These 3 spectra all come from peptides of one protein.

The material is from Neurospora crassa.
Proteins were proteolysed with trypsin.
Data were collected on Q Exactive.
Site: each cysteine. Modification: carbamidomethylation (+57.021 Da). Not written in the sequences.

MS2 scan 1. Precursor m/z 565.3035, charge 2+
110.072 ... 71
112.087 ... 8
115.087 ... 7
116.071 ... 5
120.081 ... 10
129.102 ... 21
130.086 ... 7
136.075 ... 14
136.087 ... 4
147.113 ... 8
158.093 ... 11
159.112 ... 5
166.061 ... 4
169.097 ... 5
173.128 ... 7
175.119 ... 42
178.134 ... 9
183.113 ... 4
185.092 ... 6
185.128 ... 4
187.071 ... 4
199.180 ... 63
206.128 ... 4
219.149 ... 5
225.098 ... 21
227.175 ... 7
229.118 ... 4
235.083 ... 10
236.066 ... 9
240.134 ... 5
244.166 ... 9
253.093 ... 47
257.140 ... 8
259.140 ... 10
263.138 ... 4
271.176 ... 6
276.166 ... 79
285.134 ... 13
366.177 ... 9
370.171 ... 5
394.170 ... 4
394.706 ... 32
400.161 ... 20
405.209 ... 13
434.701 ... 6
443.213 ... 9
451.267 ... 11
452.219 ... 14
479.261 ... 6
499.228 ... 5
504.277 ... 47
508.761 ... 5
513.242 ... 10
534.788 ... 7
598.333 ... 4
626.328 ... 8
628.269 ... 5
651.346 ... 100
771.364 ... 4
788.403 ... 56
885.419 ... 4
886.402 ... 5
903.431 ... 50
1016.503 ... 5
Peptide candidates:
1. LIDHFVETR, 0.99
Matched peaks: immonium H (110.072), immonium R-NH3 (112.087), immonium F (120.081), y1-NH3 (158.093), y1 (175.119), a2 (199.180), internal DH-CO (225.098), b2 (227.175), internal ID (229.118), b4²⁺ (240.134), internal DH (253.093), internal HF-CO (257.140), y2-NH3 (259.140), y2 (276.166), internal HF (285.134), internal IDH (366.177), y6²⁺ (394.706), internal DHF (400.161), y3 (405.209), y7-H2O²⁺ (443.213), a4 (451.267), y7²⁺ (452.219), b4 (479.261), internal DHFV (499.228), y4 (504.277), y8²⁺ (508.761), internal IDHF (513.242), a5 (598.333), b5 (626.328), y5 (651.346), y6 (788.403), y7-H2O (885.419), y7-NH3 (886.402), y7 (903.431)

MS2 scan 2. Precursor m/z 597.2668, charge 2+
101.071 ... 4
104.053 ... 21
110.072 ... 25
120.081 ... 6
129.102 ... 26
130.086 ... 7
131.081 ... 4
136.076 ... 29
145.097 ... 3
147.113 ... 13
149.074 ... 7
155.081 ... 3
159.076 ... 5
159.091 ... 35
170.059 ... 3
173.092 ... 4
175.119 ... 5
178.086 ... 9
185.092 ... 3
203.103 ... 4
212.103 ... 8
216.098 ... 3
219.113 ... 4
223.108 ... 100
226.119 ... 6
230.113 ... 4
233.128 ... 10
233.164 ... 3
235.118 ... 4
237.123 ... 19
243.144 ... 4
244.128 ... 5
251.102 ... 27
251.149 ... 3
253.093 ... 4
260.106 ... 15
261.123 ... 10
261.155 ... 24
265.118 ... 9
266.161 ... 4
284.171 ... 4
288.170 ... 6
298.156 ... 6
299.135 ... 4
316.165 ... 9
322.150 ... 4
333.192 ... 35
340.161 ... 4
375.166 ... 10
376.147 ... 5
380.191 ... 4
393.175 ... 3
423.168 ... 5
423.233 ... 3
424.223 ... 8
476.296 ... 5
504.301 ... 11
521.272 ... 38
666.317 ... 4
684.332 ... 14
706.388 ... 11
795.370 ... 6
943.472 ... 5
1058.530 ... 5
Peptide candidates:
1. SYMQYPYNK, 0.99
Matched peaks: immonium Q (101.071), immonium M (104.053), y1-H2O (129.102), y1-NH3 (130.086), immonium Y (136.076), y1 (147.113), a2 (223.108), internal YP-CO (233.128), y2-H2O (243.144), y2-NH3 (244.128), b2 (251.102), internal MQ (260.106), internal YP (261.123), y2 (261.155), internal PYN (375.166), internal YMQ (423.168), y3 (424.223), y4 (521.272), y5 (684.332), y6-NH3 (795.370)

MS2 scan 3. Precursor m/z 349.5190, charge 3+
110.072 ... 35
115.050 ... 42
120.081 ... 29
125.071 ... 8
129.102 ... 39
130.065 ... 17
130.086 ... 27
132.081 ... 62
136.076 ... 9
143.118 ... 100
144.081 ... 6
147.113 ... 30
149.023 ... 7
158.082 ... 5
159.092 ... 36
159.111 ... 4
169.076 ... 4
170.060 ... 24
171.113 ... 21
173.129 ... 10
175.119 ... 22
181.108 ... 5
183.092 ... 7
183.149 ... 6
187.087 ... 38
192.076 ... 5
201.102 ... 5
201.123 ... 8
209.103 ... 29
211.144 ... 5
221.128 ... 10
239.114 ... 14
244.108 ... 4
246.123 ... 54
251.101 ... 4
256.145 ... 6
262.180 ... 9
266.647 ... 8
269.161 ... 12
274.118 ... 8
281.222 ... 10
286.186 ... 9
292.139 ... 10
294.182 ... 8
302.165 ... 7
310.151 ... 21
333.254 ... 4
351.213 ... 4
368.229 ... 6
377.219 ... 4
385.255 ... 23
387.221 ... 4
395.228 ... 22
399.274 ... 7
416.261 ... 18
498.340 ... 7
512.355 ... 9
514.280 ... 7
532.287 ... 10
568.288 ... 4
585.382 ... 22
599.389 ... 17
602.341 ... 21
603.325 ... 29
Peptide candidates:
1. SWGIAHTFK, 0.99
Matched peaks: immonium H (110.072), immonium F (120.081), y1-H2O (129.102), y1-NH3 (130.086), y1 (147.113), immonium W (159.092), a2 (246.123), y4²⁺ (266.647), b2 (274.118), internal AHT-H2O (292.139), y2 (294.182), y5²⁺ (302.165), internal AHT (310.151), y3-H2O (377.219), y7²⁺ (387.221), y3 (395.228), y4-H2O (514.280), y4 (532.287), y5 (603.325)

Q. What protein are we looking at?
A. Small ribosomal subunit protein mS47 (ehd3, Q1K7A4).

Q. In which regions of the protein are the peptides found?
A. SWGIAHTFK (360-368), SYMQYPYNK (437-445), LIDHFVETR (468-476).

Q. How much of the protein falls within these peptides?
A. The sequence coverage is 27 of 508 residues, equal to 5%.